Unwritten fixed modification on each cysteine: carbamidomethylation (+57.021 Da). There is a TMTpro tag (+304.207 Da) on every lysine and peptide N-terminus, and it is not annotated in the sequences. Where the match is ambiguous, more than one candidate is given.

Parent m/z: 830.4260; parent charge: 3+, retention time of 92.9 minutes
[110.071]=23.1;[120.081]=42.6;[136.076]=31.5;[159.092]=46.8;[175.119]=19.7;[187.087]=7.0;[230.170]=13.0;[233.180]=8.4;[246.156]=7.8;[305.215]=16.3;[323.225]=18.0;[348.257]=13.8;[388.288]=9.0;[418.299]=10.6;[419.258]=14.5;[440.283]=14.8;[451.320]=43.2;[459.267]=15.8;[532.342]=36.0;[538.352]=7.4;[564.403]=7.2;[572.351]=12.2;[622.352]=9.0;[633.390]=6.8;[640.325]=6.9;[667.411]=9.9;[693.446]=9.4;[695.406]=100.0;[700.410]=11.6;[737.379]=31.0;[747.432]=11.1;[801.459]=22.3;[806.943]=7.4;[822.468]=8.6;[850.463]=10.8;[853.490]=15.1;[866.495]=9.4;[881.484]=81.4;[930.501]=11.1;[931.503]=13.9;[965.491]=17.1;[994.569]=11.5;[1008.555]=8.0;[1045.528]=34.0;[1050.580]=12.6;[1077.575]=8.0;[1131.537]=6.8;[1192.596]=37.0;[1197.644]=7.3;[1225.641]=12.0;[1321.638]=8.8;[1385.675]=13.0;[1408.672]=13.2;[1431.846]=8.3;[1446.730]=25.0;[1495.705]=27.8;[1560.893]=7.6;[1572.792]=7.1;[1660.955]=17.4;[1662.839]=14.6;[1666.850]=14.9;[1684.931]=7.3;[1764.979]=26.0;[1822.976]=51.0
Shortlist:
  NLYWISSEFDETQINVAR (prob. 0.99)
PTMs: only the fixed ones | Theoretical neutral mass: 2488.2559 Da | Share of listed intensity explained: 53% | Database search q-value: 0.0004 | Neutral mass: 2488.256 Da
Ions assigned: 175.119 is y1 | 246.156 is y2 | 459.267 is y4 | 572.351 is y5 | 700.410 is y6 | 801.459 is y7 | 930.501 is y8 | 1045.528 is y9 | 1192.596 is y10 | 1321.638 is y11 | 1408.672 is y12 | 1495.705 is y13 | 419.258 is b1 | 532.342 is b2 | 695.406 is b3 | 881.484 is b4 | 994.569 is b5 | 667.411 is a3 | 853.490 is a4 | 120.081 is immonium F | 136.076 is immonium Y | 159.092 is immonium W | 305.215 is intact tag

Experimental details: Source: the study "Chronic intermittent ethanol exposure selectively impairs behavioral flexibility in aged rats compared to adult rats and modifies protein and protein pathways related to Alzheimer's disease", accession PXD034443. Sample: Rattus norvegicus. Conditions of this sample: material: hippocampus; time: aged (70 weeks old at start); tmt mix: ethanol gavage and water gavage rats; fraction: 2. The proteins underwent trypsin digestion. Mass spectrometer: Q Exactive HF.